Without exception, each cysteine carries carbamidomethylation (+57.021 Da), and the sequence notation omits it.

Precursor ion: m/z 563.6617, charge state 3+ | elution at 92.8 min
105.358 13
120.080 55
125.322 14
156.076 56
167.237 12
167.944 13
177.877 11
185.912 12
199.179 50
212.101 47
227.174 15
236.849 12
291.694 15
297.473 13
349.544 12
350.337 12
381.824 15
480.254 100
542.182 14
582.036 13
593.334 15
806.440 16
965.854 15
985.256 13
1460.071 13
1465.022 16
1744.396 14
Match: LLSGVTIAQGGVLPNIH (prob. 90%)
Mods: none | Formula: C76H129N21O22 | Calculated monoisotopic mass: 1687.9621 Da | Matched intensity: 49% | Bond coverage: 5 of 16 | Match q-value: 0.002 | Protein match: Histone H2A (Bm2877, A0A0K0J7V9) | Protein positions: 98-114 | Protein's organism: Brugia malayi | Neutral mass: 1687.963 Da | Peptide ends: one end was not made by the enzyme
Assigned peaks: y4 (480.254); y1 (156.076); a2 (199.179); PN internal (212.101); y8 (806.440); b2 (227.174); y5 (593.334)

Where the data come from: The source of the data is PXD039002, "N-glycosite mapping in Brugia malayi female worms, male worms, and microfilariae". Taxon: Brugia malayi. The sample: material: whole worms; time: adult female; treatment: PNGase F deglycosylation in 18O water; extract: total tryptic peptides (no enrichment). The enzyme used for digestion was trypsin. Precursors were fragmented using HCD; instrument: Q Exactive.